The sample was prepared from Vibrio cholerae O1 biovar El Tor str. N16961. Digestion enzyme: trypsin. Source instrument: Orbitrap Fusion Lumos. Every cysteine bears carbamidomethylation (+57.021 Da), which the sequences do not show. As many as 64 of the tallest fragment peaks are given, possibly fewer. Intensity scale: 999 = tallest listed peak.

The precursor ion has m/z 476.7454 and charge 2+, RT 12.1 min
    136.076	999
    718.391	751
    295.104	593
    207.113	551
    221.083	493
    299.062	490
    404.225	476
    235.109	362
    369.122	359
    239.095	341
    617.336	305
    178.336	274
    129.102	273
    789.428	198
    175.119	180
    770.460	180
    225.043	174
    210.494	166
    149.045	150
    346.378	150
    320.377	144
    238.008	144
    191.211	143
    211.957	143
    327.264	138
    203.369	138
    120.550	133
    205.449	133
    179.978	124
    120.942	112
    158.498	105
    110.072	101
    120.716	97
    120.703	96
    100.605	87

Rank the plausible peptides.
YATNVTQR
Confidence in the match: secure

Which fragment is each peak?
| m/z | ion |
|---|---|
| 136.08 | immonium Y |
| 175.12 | y(1) |
| 207.11 | a(2) |
| 235.11 | b(2) |
| 404.23 | y(3) |
| 617.34 | y(5) |
| 718.39 | y(6) |
| 789.43 | y(7) |

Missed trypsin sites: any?
It has none.